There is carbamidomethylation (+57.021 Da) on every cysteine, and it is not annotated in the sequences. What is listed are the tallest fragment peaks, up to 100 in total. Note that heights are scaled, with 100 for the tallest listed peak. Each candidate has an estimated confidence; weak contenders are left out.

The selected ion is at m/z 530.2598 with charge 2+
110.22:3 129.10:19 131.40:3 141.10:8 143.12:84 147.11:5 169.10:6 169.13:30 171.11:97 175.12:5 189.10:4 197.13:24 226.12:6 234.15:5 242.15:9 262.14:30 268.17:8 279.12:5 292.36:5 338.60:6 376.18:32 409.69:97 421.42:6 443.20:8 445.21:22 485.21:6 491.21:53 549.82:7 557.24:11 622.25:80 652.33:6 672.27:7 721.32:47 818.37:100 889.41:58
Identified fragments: y1 +K 147.11, y2 +D 262.14, y3 +N 376.18, y4 +N(deam) 491.21, y5 +M 622.25, y6 +V 721.32, y7 +P 818.37, y7 2+ 409.69, y8 +A 889.41, y8 2+ 445.21, b2 +AV 171.11, b3 +A 242.15, y1-H2O 129.10, a2 143.12, int AP-CO 141.10, int AP 169.10, int PV-CO 169.13, int PV 197.13, int VAP 268.17, int PVMN(deam)N 557.24, int PVMN(deam)ND 672.27
Sequence: AVAPVMN(deam)NDK
Chance of being right: 90%
Close rivals: AVAPVMNN(deam)DK, 5%
The doubt is over which residue is modified.
Chemical formula: C44H74N12O16S
Calculated monoisotopic mass: 1058.5066 Da
Error: -1.5 ppm
Share of listed intensity explained: 92%
Bonds covered: 8 of 9
Source protein: Polyglutamylase complex subunit TTLL1 (TTLL1, O95922)
Residues: 295-304
Taxon: Homo sapiens
Precursor neutral mass: 1058.505 Da

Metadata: Taxonomy: Homo sapiens. The protease here was trypsin. Spectra were acquired by HCD fragmentation.